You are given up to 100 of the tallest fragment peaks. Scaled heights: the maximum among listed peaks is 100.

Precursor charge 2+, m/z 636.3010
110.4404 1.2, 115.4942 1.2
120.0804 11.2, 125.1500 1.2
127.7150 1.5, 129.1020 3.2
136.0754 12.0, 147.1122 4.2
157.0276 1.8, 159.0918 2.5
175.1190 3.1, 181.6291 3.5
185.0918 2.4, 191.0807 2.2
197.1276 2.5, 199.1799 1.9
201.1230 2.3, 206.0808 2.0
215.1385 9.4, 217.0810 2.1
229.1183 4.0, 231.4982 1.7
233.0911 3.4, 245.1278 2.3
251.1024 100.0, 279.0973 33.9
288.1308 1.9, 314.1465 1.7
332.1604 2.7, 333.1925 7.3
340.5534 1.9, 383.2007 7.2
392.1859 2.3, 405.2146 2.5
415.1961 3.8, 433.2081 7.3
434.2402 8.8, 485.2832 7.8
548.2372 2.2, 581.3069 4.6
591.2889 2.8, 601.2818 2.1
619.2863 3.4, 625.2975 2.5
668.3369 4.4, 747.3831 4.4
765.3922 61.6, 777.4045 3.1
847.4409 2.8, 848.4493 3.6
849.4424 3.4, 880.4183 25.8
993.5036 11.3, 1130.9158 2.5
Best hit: DYIDPSFTWK, secure
Bonds covered: 8 of 9 | Measured neutral mass: 1270.587 Da | Residues whose order the peaks leave open: D1-Y2
Fragment assignments: 120.0804 immonium F; 129.1020 y(1)-H2O; 136.0754 immonium Y; 147.1122 y(1); 159.0918 immonium W; 185.0918 int PS; 201.1230 int ID-CO; 229.1183 int ID; 251.1024 a(2); 279.0973 b(2); 332.1604 int PSF; 333.1925 y(2); 383.2007 y(6)++; 392.1859 b(3); 433.2081 int PSFT; 434.2402 y(3); 581.3069 y(4); 619.2863 int PSFTW; 668.3369 y(5); 747.3831 y(6)-H2O; 765.3922 y(6); 880.4183 y(7); 993.5036 y(8)

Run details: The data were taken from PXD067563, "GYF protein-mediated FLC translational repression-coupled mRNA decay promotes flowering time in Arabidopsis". Organism(s): Arabidopsis thaliana. Sample conditions: material: seedlings; time: 1 week old; genotype: gyf-1 complemented with pGYF1-GYF1-GFP; treatment: GFP-Trap pull-down; extract: GFP-Trap immunoprecipitate, on-bead digest. The digest was prepared with trypsin. Spectra from Orbitrap Eclipse, fragmentation method HCD.